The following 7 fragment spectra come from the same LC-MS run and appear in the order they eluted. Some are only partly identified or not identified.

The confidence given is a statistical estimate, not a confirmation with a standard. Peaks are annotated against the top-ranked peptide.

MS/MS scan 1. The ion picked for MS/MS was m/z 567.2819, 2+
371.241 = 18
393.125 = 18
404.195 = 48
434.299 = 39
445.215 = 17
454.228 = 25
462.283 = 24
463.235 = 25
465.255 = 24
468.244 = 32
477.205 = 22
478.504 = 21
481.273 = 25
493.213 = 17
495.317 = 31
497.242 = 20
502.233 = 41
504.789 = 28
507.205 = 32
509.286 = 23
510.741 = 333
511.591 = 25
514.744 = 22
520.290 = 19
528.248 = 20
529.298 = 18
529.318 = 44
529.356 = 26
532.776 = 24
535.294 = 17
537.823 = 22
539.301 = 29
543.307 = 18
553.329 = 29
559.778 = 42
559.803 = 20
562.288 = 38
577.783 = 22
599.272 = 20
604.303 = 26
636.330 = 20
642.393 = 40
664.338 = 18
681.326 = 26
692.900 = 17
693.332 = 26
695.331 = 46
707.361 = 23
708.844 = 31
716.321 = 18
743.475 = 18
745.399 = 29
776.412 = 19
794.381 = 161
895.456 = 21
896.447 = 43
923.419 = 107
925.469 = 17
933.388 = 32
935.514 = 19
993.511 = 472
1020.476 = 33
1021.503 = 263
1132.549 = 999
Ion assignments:
  404.195 y3 +NDR
  794.381 y6 +NLY
  923.419 y7 +E
  1020.476 y8 +P
  510.741 y8^2+
  454.228 b4
  502.233 y8-NH3^2+
Peptide: LPENLYNDR
Est. probability: 0.65
Observed mass: 1132.549 Da

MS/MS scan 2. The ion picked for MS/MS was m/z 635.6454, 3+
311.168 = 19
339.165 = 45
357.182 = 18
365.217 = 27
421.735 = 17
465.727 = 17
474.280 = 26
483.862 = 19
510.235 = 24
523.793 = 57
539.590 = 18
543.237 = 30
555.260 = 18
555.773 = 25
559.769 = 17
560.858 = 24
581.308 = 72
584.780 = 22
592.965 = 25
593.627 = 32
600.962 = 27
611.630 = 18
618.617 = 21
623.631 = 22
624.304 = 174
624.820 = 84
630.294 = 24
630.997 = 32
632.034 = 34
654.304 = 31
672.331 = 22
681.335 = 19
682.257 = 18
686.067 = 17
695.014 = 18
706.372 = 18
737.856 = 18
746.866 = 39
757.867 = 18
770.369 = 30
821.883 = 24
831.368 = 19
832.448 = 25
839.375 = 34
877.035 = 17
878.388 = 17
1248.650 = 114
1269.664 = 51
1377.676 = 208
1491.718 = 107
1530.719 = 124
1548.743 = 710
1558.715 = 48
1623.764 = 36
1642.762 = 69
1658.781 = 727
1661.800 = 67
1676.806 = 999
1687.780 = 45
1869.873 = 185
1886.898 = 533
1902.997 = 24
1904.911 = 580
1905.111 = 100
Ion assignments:
  523.793 y8^2+
  581.308 y9^2+ +D
  1248.650 y10 +S
  624.820 y10^2+
  1377.676 y11 +E
  1491.718 y12 +N
  1548.743 y13 +G
  1676.806 y14 +Q
  357.182 b3 +EVQ
  737.856 y12-NH3^2+
  1530.719 y13-H2O
  1658.781 y14-H2O
  339.165 b3-H2O
  510.235 b5-H2O
  1904.911 prec
Peptide: EVQGNESDTFRGYFKK
Est. probability: 0.90
Theoretical neutral mass: 1903.9064 Da; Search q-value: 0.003; Observed mass: 1903.914 Da; Stretches of unproven order: E1-V2, T9-K16

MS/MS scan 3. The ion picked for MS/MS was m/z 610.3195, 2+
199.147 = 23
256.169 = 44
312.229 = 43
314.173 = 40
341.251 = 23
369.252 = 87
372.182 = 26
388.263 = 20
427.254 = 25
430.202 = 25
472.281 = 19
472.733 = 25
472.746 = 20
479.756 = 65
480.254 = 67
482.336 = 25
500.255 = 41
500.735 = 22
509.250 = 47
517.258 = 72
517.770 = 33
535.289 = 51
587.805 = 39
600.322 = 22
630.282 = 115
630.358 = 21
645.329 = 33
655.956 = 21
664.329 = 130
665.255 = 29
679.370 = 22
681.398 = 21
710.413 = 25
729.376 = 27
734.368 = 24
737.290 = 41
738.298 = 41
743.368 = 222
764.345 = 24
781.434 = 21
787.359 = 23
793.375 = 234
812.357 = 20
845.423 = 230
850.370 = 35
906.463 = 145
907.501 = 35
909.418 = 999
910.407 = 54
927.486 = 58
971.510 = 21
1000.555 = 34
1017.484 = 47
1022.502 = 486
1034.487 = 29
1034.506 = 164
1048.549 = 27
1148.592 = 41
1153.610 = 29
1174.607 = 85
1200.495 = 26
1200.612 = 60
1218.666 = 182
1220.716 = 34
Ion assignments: no assignments
Peptide: unassigned
Observed mass: 1218.624 Da

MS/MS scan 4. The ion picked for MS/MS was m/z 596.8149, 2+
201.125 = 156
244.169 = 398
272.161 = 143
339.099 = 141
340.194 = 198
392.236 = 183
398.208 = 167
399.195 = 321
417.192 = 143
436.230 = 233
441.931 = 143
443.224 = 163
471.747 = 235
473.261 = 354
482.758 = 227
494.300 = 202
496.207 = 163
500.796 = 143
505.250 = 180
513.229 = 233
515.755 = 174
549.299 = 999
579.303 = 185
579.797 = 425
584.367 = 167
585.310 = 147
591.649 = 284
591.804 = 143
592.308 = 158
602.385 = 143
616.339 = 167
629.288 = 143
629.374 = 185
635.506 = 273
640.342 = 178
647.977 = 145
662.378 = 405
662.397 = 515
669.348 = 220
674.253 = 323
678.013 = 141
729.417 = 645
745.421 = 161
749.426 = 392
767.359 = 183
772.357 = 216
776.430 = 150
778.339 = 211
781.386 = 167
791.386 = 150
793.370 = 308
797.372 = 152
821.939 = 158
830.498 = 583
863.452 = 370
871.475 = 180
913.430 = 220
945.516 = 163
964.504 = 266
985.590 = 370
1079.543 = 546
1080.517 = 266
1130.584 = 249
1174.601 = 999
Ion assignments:
  244.169 y2 +PK
  549.299 y5 +GTF
  662.378 y6 +L
  749.426 y7 +S
  863.452 y8 +N
  964.504 y9 +T
  482.758 y9^2+
  1079.543 y10 +D
  513.229 b5-H2O
  201.125 a2
  272.161 int(LGT)
Peptide: LDTNSLGTFPK
Est. probability: 0.98
Theoretical neutral mass: 1191.6136 Da; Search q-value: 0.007; Observed mass: 1191.615 Da; Stretches of unproven order: G7-F9, P10-K11

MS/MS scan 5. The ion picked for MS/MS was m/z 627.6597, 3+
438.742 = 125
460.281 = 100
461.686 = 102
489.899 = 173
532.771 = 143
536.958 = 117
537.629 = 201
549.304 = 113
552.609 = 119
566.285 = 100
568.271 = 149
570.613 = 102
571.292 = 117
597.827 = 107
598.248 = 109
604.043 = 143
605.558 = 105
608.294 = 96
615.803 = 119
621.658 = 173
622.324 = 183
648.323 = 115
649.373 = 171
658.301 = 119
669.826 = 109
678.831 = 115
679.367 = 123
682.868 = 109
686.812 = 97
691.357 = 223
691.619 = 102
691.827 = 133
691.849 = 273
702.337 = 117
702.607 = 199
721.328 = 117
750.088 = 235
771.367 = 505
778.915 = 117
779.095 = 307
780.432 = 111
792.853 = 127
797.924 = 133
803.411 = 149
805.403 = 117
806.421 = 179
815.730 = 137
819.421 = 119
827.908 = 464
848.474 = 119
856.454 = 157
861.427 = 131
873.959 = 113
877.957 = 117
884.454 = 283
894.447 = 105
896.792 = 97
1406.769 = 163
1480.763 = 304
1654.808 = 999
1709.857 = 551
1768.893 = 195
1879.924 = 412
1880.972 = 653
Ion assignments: no assignments
Peptide: no peptide assigned
Observed mass: 1879.957 Da

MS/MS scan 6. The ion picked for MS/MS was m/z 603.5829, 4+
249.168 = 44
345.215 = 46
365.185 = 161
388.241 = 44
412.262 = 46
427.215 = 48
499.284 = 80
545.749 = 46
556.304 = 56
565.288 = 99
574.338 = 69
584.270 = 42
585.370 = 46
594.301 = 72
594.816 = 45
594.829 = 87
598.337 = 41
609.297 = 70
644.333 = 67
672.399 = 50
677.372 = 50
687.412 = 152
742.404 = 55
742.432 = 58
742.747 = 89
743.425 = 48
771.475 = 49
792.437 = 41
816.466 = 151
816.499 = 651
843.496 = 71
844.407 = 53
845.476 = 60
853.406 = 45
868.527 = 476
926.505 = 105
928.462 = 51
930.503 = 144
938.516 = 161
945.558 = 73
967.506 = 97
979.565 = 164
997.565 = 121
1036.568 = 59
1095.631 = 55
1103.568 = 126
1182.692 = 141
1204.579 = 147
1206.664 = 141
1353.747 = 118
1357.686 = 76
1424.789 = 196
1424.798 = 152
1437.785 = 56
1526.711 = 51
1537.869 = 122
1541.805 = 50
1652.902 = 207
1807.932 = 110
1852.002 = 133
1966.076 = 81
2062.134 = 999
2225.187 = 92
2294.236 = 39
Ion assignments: no assignments
Peptide: unidentified
Observed mass: 2410.302 Da

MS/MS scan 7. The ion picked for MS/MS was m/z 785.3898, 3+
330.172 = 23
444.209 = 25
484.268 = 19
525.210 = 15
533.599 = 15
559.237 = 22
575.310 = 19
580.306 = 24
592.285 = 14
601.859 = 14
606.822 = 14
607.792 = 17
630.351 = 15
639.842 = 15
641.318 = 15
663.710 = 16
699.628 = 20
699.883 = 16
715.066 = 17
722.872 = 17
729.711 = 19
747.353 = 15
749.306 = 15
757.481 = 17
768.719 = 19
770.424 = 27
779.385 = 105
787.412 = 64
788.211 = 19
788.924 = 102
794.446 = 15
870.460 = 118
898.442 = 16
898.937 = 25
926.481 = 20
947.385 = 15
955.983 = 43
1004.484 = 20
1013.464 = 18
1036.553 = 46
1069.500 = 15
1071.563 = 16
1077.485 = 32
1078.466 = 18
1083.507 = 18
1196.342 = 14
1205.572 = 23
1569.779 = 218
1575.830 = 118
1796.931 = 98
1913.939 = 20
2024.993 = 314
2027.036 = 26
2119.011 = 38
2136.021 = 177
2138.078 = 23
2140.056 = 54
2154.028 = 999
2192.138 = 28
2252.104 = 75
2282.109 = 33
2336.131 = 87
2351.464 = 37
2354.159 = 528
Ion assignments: no assignments
Peptide: unidentified
Observed mass: 2353.148 Da

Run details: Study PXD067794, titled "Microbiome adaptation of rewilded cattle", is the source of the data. Sample from Bos taurus. Conditions of this sample: material: feces; setting: rewilded free-ranging herd, forest and coastal foraging; extract: microbial cell protein, in-gel tryptic digest. enzyme=trypsin. Spectra from timsTOF Pro.